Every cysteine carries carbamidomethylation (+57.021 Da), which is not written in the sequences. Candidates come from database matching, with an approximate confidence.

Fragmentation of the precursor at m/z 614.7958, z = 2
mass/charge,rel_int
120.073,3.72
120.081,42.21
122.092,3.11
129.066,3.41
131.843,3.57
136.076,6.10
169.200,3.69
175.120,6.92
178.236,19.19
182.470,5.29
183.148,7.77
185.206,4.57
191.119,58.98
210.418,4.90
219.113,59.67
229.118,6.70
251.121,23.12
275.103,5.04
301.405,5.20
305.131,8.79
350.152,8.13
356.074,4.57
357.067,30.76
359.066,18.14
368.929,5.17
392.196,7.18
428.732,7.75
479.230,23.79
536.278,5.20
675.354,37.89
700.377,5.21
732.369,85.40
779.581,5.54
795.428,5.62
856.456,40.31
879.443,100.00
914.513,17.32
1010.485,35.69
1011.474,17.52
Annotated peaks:
392.20	y3
479.23	y4
675.35	y6
732.37	y7
879.44	y8
1010.49	y9
219.11	b2
350.15	b3
191.12	a2
120.08	immonium F
Putative peptide: AFMFGPVSNMK
Posterior probability: 99%
Elemental formula: C56H85N13O14S2 | Explained intensity: 62% | Bonds covered: 6 of 10 | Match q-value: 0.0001 | Precursor neutral mass: 1227.577 Da | Residues whose order the peaks leave open: A1-F2, P6-V7, N9-K11

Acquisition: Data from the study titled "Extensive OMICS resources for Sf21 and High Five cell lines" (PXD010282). Species in the dataset: Spodoptera frugiperda and Trichoplusia ni. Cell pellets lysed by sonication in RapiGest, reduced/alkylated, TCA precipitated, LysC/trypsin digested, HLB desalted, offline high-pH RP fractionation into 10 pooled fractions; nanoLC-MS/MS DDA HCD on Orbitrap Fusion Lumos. Proteolytic enzyme: trypsin. These are deconvoluted peaks, so an ion of higher charge, the precursor included, can appear at its 1+ m/z.